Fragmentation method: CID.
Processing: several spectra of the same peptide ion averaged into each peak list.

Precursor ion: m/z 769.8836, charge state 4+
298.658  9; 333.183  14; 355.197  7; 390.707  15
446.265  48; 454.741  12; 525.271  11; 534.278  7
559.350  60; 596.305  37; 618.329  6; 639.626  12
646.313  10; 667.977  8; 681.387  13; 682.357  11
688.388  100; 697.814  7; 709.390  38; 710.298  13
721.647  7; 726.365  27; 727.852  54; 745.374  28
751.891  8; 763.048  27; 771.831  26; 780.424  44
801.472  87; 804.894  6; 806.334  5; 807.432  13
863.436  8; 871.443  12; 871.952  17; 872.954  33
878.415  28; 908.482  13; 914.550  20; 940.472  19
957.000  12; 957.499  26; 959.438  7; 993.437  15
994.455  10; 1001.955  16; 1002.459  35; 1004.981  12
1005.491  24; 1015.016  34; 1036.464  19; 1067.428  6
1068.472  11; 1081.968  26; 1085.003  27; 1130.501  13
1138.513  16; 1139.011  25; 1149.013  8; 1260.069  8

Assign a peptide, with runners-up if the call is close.
RPAEAALAQC(cam)ETRPGFC(cam)SC(cam)LLEIISAR [99%]

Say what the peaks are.
b6++ at 298.658, y3 at 333.183, b7++ at 355.197, y4 at 446.265, b9++ at 454.741, b5 at 525.271, y5 at 559.350, b6 at 596.305, a7 at 681.387, y6 at 688.388, b7 at 709.390, b19+++ at 721.647, b13++ at 727.852, b8 at 780.424, y7 at 801.472, b15++ at 804.894, b16++ at 878.415, b9 at 908.482, y8 at 914.550, y16++ at 940.472, b18-NH3++ at 993.437, b18++ at 1001.955, b18++ isotope at 1002.459, y17++ at 1004.981, y17++ isotope at 1005.491, b19++ at 1081.968, y18++ at 1085.003, b20++ at 1138.513, b20++ isotope at 1139.011, y19++ at 1149.013